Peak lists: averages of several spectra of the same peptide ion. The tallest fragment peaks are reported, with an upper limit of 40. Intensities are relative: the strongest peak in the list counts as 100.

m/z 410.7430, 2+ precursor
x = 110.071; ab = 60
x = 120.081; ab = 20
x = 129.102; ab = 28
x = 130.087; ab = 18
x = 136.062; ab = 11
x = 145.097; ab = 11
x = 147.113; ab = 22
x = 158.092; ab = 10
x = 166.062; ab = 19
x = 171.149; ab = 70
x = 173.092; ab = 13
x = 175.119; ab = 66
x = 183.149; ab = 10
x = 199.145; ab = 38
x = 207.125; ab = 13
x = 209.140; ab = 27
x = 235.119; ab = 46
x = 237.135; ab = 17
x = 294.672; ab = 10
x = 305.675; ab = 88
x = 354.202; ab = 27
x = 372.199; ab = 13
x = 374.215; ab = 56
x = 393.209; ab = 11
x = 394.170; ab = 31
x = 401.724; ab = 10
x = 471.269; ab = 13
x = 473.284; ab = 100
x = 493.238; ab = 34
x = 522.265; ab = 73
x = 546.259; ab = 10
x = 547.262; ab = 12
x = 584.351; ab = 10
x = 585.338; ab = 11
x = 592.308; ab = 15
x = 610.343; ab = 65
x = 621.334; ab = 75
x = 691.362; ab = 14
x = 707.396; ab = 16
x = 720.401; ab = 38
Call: LPHVAQR [high]
Chemical formula: C36H61N13O9 | Source protein: Glc operon transcriptional activator (glcC, P0ACL5)
Ion assignments: y4 at 473.284 | y5++ at 305.675 | y1 at 175.119 | y5 at 610.343 | immonium H at 110.071 | y3 at 374.215 | int. PH at 235.119 | int. HV-CO at 209.140 | y6++ at 354.202 | int. HV at 237.135 | y6 at 707.396 | int. PH-CO at 207.125 | y1-NH3 at 158.092 | a2 at 183.149

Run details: In terms of species, the sample is from Escherichia coli. Precursor fragmentation: HCD.